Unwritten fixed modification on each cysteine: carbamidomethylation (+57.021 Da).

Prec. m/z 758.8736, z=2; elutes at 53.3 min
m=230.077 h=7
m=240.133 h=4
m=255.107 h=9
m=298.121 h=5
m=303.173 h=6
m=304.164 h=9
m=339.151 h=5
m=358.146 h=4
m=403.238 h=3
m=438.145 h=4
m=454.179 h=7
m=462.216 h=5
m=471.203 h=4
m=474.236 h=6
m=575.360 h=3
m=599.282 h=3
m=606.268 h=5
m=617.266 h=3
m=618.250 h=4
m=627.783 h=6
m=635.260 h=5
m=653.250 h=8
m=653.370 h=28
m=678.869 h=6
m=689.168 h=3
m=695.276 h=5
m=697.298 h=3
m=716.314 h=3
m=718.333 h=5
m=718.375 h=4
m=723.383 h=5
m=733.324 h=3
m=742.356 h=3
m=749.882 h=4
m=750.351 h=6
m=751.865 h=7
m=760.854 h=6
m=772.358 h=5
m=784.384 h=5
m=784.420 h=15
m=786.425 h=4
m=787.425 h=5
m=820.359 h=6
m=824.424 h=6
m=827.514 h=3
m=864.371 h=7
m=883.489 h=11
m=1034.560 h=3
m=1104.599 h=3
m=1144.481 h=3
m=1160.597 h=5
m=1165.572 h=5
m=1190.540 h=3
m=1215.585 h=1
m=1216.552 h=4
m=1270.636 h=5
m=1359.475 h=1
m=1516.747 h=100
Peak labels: 303.173 = y2; 653.370 = y6; 784.420 = y7; 883.489 = y8; 1160.597 = y10; 678.869 = y12^2; 471.203 = b4; 733.324 = b6; 864.371 = b7; 339.151 = b3-H2O; 454.179 = b4-NH3; 716.314 = b6-NH3; 749.882 = parent-H2O^2; 750.351 = parent-NH3^2; 1516.747 = parent; 474.236 = internal PVNY
Interpretation: CPVNYVMPPGVQR (confident, 99%)
Calculated monoisotopic mass: 1515.7326 Da
Backbone bonds with an ion: 7 of 12
Measured neutral mass: 1515.733 Da
Order not shown by the fragments: P2-V3, P8-V11, Q12-R13

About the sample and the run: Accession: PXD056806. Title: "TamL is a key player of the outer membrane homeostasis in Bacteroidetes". The sample material stems from Flavobacterium johnsoniae. The sample: medium: CYE medium. Protein cleavage by trypsin. MS used: timsTOF Pro.